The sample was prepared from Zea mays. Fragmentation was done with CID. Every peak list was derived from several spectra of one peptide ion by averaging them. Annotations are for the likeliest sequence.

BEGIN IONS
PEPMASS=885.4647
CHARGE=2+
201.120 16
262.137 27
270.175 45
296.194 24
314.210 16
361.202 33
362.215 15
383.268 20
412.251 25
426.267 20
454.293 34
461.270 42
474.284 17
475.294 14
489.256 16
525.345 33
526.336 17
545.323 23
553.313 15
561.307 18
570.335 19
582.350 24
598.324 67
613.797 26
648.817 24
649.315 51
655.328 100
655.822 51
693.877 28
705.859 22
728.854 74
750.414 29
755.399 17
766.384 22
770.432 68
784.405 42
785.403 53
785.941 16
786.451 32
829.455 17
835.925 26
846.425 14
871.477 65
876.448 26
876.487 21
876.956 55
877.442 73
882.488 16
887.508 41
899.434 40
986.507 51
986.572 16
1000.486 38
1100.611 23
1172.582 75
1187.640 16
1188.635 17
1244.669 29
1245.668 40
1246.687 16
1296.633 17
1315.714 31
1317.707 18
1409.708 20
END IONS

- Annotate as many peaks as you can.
  655.328 [y11^2+], 1172.582 [y10], 728.854 [y12^2+], 770.432 [y7], 598.324 [b5], 871.477 [y8], 876.956 [prec-NH3^2+], 785.403 [y13^2+], 655.822 [y11^2+ isotope], 986.507 [y9], 461.270 [b4], 784.405 [b6], 899.434 [b7], 1000.486 [b8], 361.202 [y3], 262.137 [y2], 835.925 [y14^2+], 876.448 [prec-H2O^2+], 412.251 [int. QALV], 648.817 [b11^2+], 296.194 [b3-H2O], 545.323 [y5], 766.384 [b6-H2O], 1409.708 [b12], 570.335 [a5], 474.284 [y4], 1296.633 [b11], 314.210 [b3], 201.120 [b2]

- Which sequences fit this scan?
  {"VTIFHWDTPQALVDK": "99%"}